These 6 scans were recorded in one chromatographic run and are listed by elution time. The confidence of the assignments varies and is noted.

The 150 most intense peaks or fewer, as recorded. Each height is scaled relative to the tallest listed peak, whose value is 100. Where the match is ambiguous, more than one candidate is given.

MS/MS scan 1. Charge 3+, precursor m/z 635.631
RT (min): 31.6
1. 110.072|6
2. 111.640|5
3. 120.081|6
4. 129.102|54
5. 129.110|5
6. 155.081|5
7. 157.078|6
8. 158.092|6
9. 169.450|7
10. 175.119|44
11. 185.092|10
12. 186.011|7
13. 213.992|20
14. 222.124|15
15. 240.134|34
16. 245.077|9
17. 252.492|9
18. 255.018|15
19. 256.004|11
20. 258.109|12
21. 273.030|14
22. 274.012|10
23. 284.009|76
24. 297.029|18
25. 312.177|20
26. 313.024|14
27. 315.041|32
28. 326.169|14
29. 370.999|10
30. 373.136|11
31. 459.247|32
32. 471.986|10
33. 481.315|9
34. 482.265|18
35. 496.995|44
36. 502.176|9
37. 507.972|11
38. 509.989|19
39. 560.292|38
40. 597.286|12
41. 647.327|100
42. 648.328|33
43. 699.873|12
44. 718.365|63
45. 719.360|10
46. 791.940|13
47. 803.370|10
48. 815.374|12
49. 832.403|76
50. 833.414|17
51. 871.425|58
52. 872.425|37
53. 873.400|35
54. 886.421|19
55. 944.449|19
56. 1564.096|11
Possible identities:
1. EKEIDEQEANASTFHR as its M+1 isotope (90%)
PTMs: none
Intensity explained: 48%
Bond coverage: 7 of 15
Taxon: Homo sapiens
Fragment assignments: 647.33 y5, 832.40 y7, 718.37 y6, 175.12 y1, 560.29 y4, 240.13 b2-H2O, 648.33 y5 13C, 459.25 y3, 312.18 y2, 886.42 y8-NH3, 482.27 b4-H2O, 833.41 y7 13C, 597.29 b5-H2O, 258.11 int(EQ), 815.37 y7-NH3, 373.14 int(DEQ), 185.09 b3-H2O 2+, 245.08 int(DE), 502.18 int(DEQE), 158.09 y1-NH3, 110.07 H immonium, 120.08 F immonium

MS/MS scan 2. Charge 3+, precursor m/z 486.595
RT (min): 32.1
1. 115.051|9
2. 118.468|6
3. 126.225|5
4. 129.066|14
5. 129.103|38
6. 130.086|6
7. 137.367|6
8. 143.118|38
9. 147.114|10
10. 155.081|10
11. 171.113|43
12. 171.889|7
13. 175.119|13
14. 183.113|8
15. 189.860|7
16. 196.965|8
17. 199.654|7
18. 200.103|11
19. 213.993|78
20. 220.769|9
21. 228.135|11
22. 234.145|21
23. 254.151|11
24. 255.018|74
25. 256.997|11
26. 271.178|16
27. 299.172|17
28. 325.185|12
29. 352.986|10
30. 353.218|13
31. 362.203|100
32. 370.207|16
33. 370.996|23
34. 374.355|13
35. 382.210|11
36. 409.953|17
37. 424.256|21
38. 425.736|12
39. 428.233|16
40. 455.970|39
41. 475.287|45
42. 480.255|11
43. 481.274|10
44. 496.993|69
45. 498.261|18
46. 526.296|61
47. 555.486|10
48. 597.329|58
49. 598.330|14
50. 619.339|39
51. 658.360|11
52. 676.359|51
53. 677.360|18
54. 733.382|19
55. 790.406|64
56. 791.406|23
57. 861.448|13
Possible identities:
1. VAAGVAGAAGGGGSIGASK (99%)
PTMs: none
Intensity explained: 56%
Bond coverage: 12 of 18
Taxon: Homo sapiens
Fragment assignments: 362.20 y4, 790.41 y10, 526.30 b7, 597.33 b8, 676.36 y8, 475.29 y5, 171.11 b2, 619.34 y7, 143.12 a2, 129.10 y1-H2O, 791.41 y10 13C, 234.15 y2, 733.38 y9, 677.36 y8 13C, 299.17 b4, 271.18 a4, 598.33 b8 13C, 129.07 int(AG), 861.45 y11, 228.14 int(AGV), 658.36 y8-H2O, 200.10 int(AAG), 147.11 y1, 115.05 int(GG), 130.09 y1-NH3

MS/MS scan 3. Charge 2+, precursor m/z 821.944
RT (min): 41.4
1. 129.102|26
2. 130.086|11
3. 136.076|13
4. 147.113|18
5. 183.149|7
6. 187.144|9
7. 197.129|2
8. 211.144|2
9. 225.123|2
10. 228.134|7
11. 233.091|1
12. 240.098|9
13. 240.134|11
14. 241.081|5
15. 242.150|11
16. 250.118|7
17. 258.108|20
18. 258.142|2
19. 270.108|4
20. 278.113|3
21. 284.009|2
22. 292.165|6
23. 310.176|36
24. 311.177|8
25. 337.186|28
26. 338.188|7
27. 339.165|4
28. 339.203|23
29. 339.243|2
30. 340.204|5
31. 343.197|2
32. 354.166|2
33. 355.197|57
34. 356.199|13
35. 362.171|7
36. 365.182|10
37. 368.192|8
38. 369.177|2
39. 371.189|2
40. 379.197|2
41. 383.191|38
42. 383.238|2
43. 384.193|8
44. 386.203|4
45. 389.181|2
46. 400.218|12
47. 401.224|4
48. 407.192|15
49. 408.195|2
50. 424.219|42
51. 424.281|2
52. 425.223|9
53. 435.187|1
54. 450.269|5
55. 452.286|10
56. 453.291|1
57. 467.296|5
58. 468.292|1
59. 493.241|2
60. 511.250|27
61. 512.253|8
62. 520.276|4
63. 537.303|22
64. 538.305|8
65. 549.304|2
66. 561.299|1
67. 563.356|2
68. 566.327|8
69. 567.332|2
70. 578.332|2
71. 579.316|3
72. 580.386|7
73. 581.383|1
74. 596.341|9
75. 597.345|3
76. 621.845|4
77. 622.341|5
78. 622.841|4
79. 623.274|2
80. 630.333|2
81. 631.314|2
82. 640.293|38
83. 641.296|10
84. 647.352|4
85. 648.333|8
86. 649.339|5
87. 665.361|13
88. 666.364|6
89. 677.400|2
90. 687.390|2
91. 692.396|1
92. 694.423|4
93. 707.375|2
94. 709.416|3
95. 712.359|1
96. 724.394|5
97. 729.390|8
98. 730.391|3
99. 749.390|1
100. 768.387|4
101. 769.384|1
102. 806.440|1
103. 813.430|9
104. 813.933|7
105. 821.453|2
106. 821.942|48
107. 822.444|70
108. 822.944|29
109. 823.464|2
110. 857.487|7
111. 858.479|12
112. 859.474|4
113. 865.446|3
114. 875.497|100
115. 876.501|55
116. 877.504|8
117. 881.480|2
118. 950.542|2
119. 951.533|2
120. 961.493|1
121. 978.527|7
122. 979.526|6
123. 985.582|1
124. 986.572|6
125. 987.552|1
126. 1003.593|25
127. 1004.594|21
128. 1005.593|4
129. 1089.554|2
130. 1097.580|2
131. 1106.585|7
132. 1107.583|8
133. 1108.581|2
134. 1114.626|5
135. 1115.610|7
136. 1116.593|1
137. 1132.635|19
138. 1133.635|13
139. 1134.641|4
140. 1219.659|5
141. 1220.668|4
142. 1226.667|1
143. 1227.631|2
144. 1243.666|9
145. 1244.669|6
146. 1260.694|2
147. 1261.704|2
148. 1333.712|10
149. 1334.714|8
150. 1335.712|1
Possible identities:
1. (pyro)-QGTLQEKPIQINYK (99%)
PTMs: cyclisation to pyroglutamate on the N-terminus
Intensity explained: 87%
Bond coverage: 11 of 13
Taxon: Homo sapiens
Fragment assignments: 875.50 y7, 822.44 precursor 2+ 13C, 355.20 a4, 876.50 y7 13C, 821.94 precursor 2+, 424.22 y3, 383.19 b4, 640.29 b6, 310.18 y2, 822.94 precursor 2+ 13C2, 511.25 b5, 129.10 y1-H2O, 1003.59 y8, 339.20 int(PIQ), 537.30 y4, 1004.59 y8 13C, 258.11 int(QE), 1132.64 y9, 147.11 y1, 407.19 y3-NH3, 1133.64 y9 13C, 665.36 y5, 136.08 Y immonium, 356.20 a4 13C, 858.48 y7-NH3, 400.22 int(GTLQ), 130.09 y1-NH3, 240.13 int(EK-H2O), 242.15 int(LQ), 641.30 b6 13C, 452.29 int(PIQI), 365.18 b4-H2O, 1333.71 b12, 813.43 precursor-NH3 2+, 425.22 y3 13C, 240.10 int(QE-H2O), 1243.67 y10-NH3, 1334.71 b12 13C, 729.39 int(PIQINY), 384.19 b4 13C, 311.18 y2 13C, 566.33 int(PIQIN), 648.33 y5-NH3, 538.31 y4 13C, 1107.58 b10 13C, 368.19 int(QEK-H2O), 877.50 y7 13C2, 512.25 b5 13C, 813.93 precursor-NH3 2+ 13C, 183.15 int(PI-CO), 250.12 int(NY-CO), 228.13 int(IN), 1106.59 b10, 1115.61 y9-NH3, 978.53 b9, 292.17 y2-H2O, 986.57 y8-NH3, 666.36 y5 13C, 1244.67 y10-NH3 13C, 979.53 b9 13C, 622.34 y10-NH3 2+, 467.30 int(KPIQ), 340.20 int(PIQ) 13C, 1114.63 y9-H2O, 649.34 y5-NH3 13C, 1219.66 b11, 1134.64 y9 13C2, 1005.59 y8 13C2, 520.28 y4-NH3, 401.22 int(GTLQ) 13C, 621.85 y10-H2O 2+, 386.20 int(QEK), 270.11 b3, 768.39 b7, 622.84 y10-NH3 2+ 13C, 1220.67 b11 13C, 865.45 b8, 730.39 int(PIQINY) 13C, 278.11 int(NY), 408.20 y3-NH3 13C, 1108.58 b10 13C2, 211.14 int(PI), 493.24 b5-H2O, 371.19 int(LQE), 1260.69 y10, 1089.55 b10-NH3, 258.14 int(EK), 343.20 int(TLQ), 1261.70 y10 13C, 687.39 y11 2+, 567.33 int(PIQIN) 13C, 1335.71 b12 13C2, 453.29 int(PIQI) 13C, 961.49 b9-NH3, 769.38 b7 13C

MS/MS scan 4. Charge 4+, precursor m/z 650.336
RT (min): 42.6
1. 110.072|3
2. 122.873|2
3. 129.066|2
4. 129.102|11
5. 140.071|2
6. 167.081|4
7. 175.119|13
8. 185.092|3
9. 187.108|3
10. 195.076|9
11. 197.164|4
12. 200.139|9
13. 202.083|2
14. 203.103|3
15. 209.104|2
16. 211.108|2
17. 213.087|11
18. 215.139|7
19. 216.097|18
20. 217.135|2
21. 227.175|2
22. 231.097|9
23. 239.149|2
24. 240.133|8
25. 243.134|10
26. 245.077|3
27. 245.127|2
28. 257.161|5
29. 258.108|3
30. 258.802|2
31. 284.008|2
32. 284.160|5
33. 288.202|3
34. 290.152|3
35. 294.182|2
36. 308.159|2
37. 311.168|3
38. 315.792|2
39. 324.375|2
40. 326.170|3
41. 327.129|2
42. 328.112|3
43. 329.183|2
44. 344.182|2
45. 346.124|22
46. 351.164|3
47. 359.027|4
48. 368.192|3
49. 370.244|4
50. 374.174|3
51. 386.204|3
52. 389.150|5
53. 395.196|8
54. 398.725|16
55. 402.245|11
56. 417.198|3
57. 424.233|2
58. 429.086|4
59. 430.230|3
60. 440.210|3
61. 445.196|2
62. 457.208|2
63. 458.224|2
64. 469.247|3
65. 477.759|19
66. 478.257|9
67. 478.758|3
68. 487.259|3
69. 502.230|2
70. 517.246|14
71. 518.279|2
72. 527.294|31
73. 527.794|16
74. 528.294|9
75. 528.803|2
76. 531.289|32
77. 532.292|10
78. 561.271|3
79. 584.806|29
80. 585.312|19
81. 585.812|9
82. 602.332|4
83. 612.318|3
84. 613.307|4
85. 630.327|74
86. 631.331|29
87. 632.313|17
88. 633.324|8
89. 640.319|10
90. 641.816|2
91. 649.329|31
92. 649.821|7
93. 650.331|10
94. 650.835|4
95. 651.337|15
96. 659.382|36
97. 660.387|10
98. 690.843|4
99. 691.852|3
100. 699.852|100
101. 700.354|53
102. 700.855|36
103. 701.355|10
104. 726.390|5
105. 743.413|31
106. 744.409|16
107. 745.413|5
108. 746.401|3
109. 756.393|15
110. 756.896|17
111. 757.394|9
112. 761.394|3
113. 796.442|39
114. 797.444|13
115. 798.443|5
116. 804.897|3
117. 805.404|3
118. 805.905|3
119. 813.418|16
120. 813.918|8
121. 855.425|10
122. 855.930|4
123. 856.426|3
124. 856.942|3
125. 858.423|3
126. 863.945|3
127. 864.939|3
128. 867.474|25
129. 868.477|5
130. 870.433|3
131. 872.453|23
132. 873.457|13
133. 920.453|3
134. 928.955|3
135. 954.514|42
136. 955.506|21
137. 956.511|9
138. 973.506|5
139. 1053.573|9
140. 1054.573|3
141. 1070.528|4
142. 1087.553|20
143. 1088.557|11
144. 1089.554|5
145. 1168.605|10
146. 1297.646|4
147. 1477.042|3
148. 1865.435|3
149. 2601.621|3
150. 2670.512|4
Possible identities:
1. KQEMILETNITEDVSAHKENIR (99%)
PTMs: none
Intensity explained: 80%
Bond coverage: 20 of 21
Taxon: Homo sapiens
Fragment assignments: 699.85 y12 2+, 630.33 b5, 700.35 y12 2+ 13C, 954.51 y8, 796.44 y6, 659.38 y5, 700.86 y12 2+ 13C2, 531.29 y4, 743.41 b6, 527.29 y9 2+, 584.81 y10 2+, 631.33 b5 13C, 867.47 y7, 872.45 b7, 346.12 int(TED), 1087.55 b9, 477.76 y8 2+, 585.31 y10 2+ 13C, 216.10 int(TN), 756.90 y13 2+ 13C, 527.79 y9 2+ 13C, 398.73 y6 2+, 813.42 y14 2+, 756.39 y13 2+, 517.25 b4, 797.44 y6 13C, 175.12 y1, 873.46 b7 13C, 402.25 y3, 1088.56 b9 13C, 213.09 int(ET-H2O), 640.32 y11-H2O 2+, 1168.61 y10, 660.39 y5 13C, 650.33 precursor 4+, 855.43 b7-NH3, 532.29 y4 13C, 701.36 y12 2+ 13C3, 243.13 int(LE), 757.39 y13 2+ 13C2, 231.10 int(ET), 585.81 y10 2+ 13C2, 478.26 y8 2+ 13C, 528.29 y9 2+ 13C2, 1053.57 y9, 813.92 y14 2+ 13C, 240.13 b2-NH3, 215.14 int(IT), 1089.55 b9 13C2, 726.39 b6-NH3, 798.44 y6 13C2, 868.48 y7 13C, 389.15 int(QEM), 257.16 b2, 973.51 b8, 602.33 a5, 1070.53 b9-NH3, 613.31 b5-NH3, 690.84 y12-H2O 2+, 1297.65 y11, 804.90 y14-NH3 2+, 110.07 H immonium, 1054.57 y9 13C, 430.23 int(TNIT), 258.11 int(QE), 469.25 y8-NH3 2+, 805.40 y14-NH3 2+ 13C, 187.11 int(VS), 374.17 int(EMI), 805.91 y14-NH3 2+ 13C2, 185.09 b3-NH3 2+, 368.19 b3-H2O, 326.17 int(LET-H2O), 386.20 b3, 288.20 y2, 328.11 int(TED-H2O), 478.76 y8 2+ 13C2, 203.10 int(ET-CO), 487.26 b8 2+, 863.95 y15 2+, 856.43 b7-NH3 13C, 612.32 b5-H2O, 245.08 int(ED), 458.22 int(LETN), 445.20 int(TEDV), 424.23 int(SAHK), 502.23 int(QEMI), 329.18 int(TNI), 239.15 b2-H2O, 344.18 int(LET), 209.10 int(AH), 227.18 int(IL)

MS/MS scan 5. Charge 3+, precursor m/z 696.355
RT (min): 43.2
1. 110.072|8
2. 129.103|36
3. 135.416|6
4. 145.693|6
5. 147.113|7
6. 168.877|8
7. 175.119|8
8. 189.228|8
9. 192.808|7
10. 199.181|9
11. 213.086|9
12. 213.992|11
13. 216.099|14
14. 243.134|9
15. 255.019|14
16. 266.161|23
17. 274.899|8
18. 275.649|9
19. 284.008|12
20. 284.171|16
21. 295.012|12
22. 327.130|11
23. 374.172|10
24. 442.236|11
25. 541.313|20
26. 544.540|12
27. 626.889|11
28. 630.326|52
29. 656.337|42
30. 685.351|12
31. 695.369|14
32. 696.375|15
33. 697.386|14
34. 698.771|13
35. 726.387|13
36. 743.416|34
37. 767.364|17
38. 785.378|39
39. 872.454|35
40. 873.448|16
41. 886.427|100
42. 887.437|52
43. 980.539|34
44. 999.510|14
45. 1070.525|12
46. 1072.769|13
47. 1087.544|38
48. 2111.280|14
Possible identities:
1. KQEMILETNITEDVSAHK as its M+1 isotope (90%)
PTMs: none
Intensity explained: 66%
Bond coverage: 11 of 17
Taxon: Homo sapiens
Fragment assignments: 886.43 y8, 887.44 y8 13C, 630.33 b5, 656.34 y6, 785.38 y7, 1087.54 b9, 129.10 y1-H2O, 872.45 b7, 743.42 b6, 266.16 y2-H2O, 541.31 y5, 767.36 y7-H2O, 284.17 y2, 216.10 int(TN), 999.51 y9, 726.39 b6-NH3, 1070.53 b9-NH3, 442.24 y4, 374.17 int(EMI), 243.13 int(LE), 110.07 H immonium, 147.11 y1

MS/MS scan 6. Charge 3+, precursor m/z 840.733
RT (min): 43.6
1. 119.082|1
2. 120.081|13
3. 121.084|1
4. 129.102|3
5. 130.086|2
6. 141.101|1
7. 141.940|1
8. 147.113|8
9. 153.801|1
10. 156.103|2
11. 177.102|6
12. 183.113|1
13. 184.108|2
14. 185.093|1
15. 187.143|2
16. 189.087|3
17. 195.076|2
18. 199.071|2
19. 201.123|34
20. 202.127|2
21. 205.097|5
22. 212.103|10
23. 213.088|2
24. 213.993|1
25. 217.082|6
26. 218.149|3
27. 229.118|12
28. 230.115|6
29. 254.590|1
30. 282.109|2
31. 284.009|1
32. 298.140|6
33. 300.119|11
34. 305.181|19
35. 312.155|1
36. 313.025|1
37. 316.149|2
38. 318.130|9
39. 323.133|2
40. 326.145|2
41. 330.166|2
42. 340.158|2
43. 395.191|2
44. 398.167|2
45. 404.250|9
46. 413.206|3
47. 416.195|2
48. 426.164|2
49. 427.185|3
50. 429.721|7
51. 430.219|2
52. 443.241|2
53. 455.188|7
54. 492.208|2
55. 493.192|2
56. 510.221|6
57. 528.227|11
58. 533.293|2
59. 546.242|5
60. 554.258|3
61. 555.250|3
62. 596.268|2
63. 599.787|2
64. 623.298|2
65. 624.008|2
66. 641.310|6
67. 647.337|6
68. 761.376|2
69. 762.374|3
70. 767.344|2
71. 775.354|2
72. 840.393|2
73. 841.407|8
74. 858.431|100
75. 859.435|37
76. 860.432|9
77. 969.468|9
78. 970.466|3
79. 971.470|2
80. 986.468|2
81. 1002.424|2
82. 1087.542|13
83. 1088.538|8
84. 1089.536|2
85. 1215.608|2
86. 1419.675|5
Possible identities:
1. DISETLGNN(deam)GVGFQTQPNNEVSAK (80%)
2. DISETLGN(deam)NGVGFQTQPNNEVSAK (20%)
Taxon: Homo sapiens
Fragment assignments for the first candidate: 858.43 y8, 859.44 y8 13C, 201.12 a2, 305.18 y3, 120.08 F immonium, 1087.54 y10, 229.12 b2, 300.12 int(SET-H2O), 528.23 b5-H2O, 212.10 int(PN), 404.25 y4, 318.13 int(SET), 860.43 y8 13C2, 969.47 y9-NH3, 1088.54 y10 13C, 147.11 y1, 429.72 y8 2+, 455.19 int(PNNE), 298.14 b3-H2O, 217.08 int(SE), 230.12 int(QT), 177.10 int(GF-CO), 641.31 b6-H2O, 647.34 y6, 1419.68 y13, 205.10 int(GF), 546.24 b5, 129.10 y1-H2O, 218.15 y2, 427.19 b4-H2O, 189.09 int(SE-CO), 554.26 int(PNNEV), 970.47 y9-NH3 13C, 761.38 y7, 340.16 int(QPN), 316.15 b3, 202.13 a2 13C, 330.17 int(ISE), 533.29 y5, 1089.54 y10 13C2, 971.47 y9-NH3 13C2, 1215.61 y11, 1002.42 b10, 130.09 y1-NH3, 326.15 int(PNN), 430.22 y8 2+ 13C, 184.11 int(PN-CO), 599.79 y11-NH3 2+, 199.07 int(SE-H2O), 312.16 int(ISE-H2O), 121.08 F immonium 13C

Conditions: Sample organism: Homo sapiens. Proteins were subjected to digestion with trypsin. Fragmentation used: HCD.